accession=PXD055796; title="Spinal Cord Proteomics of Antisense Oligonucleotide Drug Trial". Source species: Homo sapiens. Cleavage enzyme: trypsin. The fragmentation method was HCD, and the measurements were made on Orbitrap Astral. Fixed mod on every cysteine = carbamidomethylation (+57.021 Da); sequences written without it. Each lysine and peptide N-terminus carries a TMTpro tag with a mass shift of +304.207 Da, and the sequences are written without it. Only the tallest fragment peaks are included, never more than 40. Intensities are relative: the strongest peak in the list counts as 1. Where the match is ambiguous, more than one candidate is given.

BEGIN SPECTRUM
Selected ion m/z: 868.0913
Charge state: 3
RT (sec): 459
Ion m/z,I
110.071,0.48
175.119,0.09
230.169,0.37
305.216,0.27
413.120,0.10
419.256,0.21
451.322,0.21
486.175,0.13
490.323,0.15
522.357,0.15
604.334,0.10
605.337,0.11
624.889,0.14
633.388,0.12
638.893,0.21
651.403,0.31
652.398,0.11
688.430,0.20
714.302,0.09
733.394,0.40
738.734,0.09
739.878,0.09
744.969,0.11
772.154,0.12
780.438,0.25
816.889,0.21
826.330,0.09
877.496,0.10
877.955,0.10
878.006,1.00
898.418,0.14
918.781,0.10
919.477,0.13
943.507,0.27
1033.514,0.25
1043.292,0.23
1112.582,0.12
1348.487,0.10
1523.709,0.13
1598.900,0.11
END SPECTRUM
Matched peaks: 110.07 -> H immonium, 733.39 -> b(3), 651.40 -> y(3), 943.51 -> y(5), 305.22 -> cleaved tag, 1033.51 -> b(6), 780.44 -> y(4), 419.26 -> b(1), 451.32 -> y(1), 522.36 -> y(2), 919.48 -> b(4), 633.39 -> y(3)-H2O, 605.34 -> b(2)
Candidate peptides:
1. NWQWGGLTCDHYEEAK (confident, 99%)
Formula: C104[13C]14H170N26[15N]4O34S | Calculated mass: 2601.2568 Da | Mass error: -1.8 ppm | Matched intensity: 41% | Backbone bonds with an ion: 10 of 15 | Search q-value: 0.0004 | Source protein: Scavenger receptor cysteine-rich type 1 protein M130 (CD163, Q86VB7) | Protein positions: 454-469 | Protein's organism: Homo sapiens | Order taken from the database: L7-H11